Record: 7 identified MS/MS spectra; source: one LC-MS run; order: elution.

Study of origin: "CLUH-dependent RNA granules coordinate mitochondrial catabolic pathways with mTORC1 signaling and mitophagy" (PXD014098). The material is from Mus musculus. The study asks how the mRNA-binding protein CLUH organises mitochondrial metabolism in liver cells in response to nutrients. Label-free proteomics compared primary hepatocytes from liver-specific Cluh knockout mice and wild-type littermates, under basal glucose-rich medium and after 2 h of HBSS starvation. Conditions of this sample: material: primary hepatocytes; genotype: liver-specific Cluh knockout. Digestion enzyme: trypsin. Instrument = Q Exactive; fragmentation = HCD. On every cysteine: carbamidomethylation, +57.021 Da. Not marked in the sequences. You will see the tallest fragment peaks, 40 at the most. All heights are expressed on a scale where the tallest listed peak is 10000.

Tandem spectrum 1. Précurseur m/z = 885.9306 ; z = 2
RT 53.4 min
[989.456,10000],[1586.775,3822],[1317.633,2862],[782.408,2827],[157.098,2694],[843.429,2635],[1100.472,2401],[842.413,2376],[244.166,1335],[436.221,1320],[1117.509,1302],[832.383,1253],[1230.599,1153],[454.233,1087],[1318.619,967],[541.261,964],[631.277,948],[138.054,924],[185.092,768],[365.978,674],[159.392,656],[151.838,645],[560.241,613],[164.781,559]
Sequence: SPPTASLQPDSSGSSQPK
Est. probability: 90%
Mods: none
Elemental formula: C73H119N21O30
Precursor error: +2.0 ppm
Share of listed intensity explained: 78%
Identified fragments:
y2: 244.166
y10: 989.456
y11: 1117.509
y12: 1230.599
y13: 1317.633
y16: 1586.775
y17^2: 842.413
b2: 185.092
b5: 454.233
b6: 541.261
b8: 782.408
y11-NH3: 1100.472
b5-H2O: 436.221
a2: 157.098

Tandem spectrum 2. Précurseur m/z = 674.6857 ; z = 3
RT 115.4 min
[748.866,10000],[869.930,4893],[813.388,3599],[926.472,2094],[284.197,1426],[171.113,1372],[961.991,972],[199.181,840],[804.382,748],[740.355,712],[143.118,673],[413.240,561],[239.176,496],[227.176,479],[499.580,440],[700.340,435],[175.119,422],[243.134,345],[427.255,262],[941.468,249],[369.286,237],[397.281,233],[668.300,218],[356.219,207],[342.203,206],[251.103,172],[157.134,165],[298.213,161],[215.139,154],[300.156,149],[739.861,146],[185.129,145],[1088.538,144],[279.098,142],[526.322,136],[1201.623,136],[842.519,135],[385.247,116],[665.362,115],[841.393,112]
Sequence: VAIIEPGGFRTNVSNYER
Est. probability: 90%
Mods: none
Elemental formula: C89H140N26O28
Precursor error: +1.1 ppm
Share of listed intensity explained: 91%
Identified fragments:
y1: 175.119
y5: 668.300
y12^2: 700.340
y13^2: 748.866
y14^2: 813.388
y15^2: 869.930
y16^2: 926.472
y17^2: 961.991
b2: 171.113
b3: 284.197
b4: 397.281
b5: 526.322
y13-H2O^2: 739.861
y13-NH3^2: 740.355
y14-H2O^2: 804.382
a2: 143.118
a4: 369.286
int(AI-CO): 157.134
int(AI): 185.129
int(II-CO): 199.181
int(IE-CO): 215.139
int(II): 227.176
int(IE): 243.134
int(AII): 298.213
int(IIE): 356.219
int(AIIE): 427.255

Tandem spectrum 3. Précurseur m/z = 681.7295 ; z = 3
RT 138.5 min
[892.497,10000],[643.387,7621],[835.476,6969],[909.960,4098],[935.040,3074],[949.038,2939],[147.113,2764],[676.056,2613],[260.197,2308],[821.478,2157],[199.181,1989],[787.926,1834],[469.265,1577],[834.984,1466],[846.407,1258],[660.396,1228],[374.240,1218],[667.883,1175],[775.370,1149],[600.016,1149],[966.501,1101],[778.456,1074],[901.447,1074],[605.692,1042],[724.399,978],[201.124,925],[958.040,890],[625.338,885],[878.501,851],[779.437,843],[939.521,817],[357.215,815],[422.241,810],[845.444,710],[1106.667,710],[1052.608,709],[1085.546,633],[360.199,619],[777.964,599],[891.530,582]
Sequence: DLPRIEGRPGASLPPLNLK
Est. probability: 90%
Mods: none
Elemental formula: C91H155N27O26
Precursor error: +1.5 ppm
Share of listed intensity explained: 60%
Identified fragments:
y1: 147.113
y2: 260.197
y3: 374.240
y11: 1106.667
y13^2: 660.396
y17^3: 605.692
y18^3: 643.387
b6: 724.399
b8^2: 469.265
b12^2: 625.338
b16^2: 835.476
b17^2: 892.497
b18^2: 949.038
y3-NH3: 357.215
a2: 201.124
precursor-NH3^3: 676.056
int(PPLN): 422.241
Likely interfering peptide: IIEDLRAQIFANSVDNAR, 3+, precursor 682.37. Ions: y3 360.199, y7 775.370, y8 846.407, b8 939.521, b9 1052.608

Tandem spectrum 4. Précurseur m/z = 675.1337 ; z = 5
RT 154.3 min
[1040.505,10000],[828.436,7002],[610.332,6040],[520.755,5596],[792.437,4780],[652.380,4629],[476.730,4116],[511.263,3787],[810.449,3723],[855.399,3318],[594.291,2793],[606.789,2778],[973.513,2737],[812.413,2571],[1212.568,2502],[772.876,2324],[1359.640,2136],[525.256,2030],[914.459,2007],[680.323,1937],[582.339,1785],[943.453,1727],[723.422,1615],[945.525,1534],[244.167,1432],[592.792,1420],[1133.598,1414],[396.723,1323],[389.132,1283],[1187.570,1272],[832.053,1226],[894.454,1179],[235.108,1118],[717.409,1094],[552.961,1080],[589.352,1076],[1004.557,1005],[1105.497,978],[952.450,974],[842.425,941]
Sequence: ERPQVLSYPGTGHYIEPPYFPMCPASLHK
Est. probability: 90%
Mods: only the fixed ones
Elemental formula: C155H227N39O42S2
Precursor error: +1.6 ppm
Share of listed intensity explained: 60%
Identified fragments:
y6: 652.380
y7: 812.413
y8: 943.453
y9: 1040.505
y9^2: 520.755
y10: 1187.570
y10^2: 594.291
y13^2: 772.876
b4: 511.263
b5: 610.332
b6: 723.422
b7: 810.449
b8: 973.513
b16^2: 914.459
b7-H2O: 792.437
b7-H2O^2: 396.723
a5: 582.339
a8: 945.525
int(PMC): 389.132

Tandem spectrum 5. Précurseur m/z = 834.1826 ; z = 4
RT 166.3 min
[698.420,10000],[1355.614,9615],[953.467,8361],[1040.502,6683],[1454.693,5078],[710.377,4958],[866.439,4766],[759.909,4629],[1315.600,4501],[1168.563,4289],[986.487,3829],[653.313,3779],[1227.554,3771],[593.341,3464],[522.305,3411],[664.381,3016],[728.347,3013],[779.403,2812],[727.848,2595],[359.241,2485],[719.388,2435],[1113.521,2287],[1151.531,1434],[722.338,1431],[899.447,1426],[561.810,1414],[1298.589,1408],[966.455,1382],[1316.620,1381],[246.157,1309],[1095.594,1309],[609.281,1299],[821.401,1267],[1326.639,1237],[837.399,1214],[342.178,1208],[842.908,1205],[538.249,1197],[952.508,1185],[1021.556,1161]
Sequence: AALSAGKVPPETIDSVIVGNVM(ox)QSSSDAAYLAR
Est. probability: 99%
Mods: oxidation on M22
Elemental formula: C143H237N39O50S
Precursor error: +2.7 ppm
Share of listed intensity explained: 62%
Identified fragments:
y2: 246.157
y3: 359.241
y4: 522.305
y5: 593.341
y6: 664.381
y7: 779.403
y8: 866.439
y9: 953.467
y10: 1040.502
y11: 1168.563
y12: 1315.600
y16^2: 842.908
y17^2: 899.447
b8: 698.420
b12^2: 561.810
b15^2: 719.388
y11-NH3: 1151.531
b15-H2O^2: 710.377
b16-H2O^2: 759.909
int(PPETID): 653.313

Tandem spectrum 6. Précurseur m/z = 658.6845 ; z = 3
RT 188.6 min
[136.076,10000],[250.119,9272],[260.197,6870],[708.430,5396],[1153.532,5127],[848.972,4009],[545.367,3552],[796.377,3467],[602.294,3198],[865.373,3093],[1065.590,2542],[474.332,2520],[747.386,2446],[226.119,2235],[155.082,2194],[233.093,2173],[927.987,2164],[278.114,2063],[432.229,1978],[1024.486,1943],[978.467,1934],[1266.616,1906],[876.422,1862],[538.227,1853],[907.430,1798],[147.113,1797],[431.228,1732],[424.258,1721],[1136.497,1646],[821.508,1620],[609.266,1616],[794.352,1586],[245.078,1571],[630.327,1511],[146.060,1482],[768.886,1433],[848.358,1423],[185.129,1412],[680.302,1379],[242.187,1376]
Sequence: NYFRSQIDELYATIKI
Est. probability: 99%
Mods: none
Elemental formula: C91H140N22O27
Precursor error: +3.0 ppm
Share of listed intensity explained: 60%
Identified fragments:
y2: 260.197
y4: 474.332
y5: 545.367
y6: 708.430
y7: 821.508
y9: 1065.590
y14^2: 848.972
b2: 278.114
b6: 796.377
b8: 1024.486
b9: 1153.532
b10: 1266.616
y2-H2O: 242.187
b9-NH3: 1136.497
a2: 250.119
int(DE): 245.078
immonium Y: 136.076

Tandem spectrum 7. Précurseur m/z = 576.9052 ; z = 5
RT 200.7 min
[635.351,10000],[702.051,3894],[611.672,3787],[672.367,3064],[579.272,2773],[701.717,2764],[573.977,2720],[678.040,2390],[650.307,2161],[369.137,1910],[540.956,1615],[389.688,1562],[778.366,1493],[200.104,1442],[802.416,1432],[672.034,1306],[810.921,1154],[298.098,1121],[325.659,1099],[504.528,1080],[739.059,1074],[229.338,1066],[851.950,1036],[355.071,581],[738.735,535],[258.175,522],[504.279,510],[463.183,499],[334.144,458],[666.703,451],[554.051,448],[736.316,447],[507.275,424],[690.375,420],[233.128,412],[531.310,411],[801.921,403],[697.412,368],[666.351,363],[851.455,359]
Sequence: CHAPLAQAQALVTSELERFQDRLAR
Est. probability: 99%
Mods: only the fixed ones
Elemental formula: C123H202N40O38S
Precursor error: +2.5 ppm
Share of listed intensity explained: 78%
Identified fragments:
y4^2: 258.175
y8^2: 531.310
y12^3: 507.275
y13^2: 810.921
y13^3: 540.956
y14^3: 573.977
y15^3: 611.672
y16^3: 635.351
y17^3: 678.040
y18^3: 701.717
b2: 298.098
b3: 369.137
b5: 579.272
b6: 650.307
b6^2: 325.659
b7: 778.366
b7^2: 389.688
y13-H2O^2: 801.921
y13-NH3^2: 802.416
y14-H2O^2: 851.455
y14-NH3^2: 851.950
int(AQ): 200.104
y18^3+i: 702.051